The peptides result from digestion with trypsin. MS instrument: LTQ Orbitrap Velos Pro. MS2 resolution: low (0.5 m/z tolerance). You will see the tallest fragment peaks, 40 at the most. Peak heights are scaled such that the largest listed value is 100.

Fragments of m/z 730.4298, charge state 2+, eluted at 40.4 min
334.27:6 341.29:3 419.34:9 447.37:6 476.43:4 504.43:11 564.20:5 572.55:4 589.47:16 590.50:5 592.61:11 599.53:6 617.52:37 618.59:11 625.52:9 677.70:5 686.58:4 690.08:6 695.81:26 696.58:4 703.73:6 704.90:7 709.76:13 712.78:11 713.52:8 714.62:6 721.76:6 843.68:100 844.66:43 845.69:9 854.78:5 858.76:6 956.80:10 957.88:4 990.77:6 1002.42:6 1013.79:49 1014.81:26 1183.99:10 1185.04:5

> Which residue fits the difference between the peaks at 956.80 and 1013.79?
A residue mass of 57.02, that of glycine (G), matches the observed gap of 56.99.

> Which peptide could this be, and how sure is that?
IYGIGLPTAQSVLK
Confidence in the match: 99%

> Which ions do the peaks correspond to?
b3 at 334.27, a4 at 419.34, b4 at 447.37, a5 at 476.43, b5 at 504.43, y11++ at 564.20, a6 at 589.47, y12++ at 592.61, b6-H2O at 599.53, b6 at 617.52, b6 isotope at 618.59, a7 at 686.58, b7 at 714.62, precursor-H2O++ at 721.76, y8 at 843.68, y8 isotope at 844.66, a9 at 858.76, y9 at 956.80, y9 isotope at 957.88, y10 at 1013.79, y12 at 1183.99, y12 isotope at 1185.04

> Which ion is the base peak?
The ion observed at m/z 843.68 is y8. It represents the last 8 residues (PTAQSVLK), charge 1+.

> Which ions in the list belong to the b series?
b3, b4, b5, b6 and b7.

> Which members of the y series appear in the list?
y8, y9, y10, y11 and y12.

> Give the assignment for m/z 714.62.
Peak at m/z 714.62, assigned b7: the first 7 residues (IYGIGLP), charge 1+.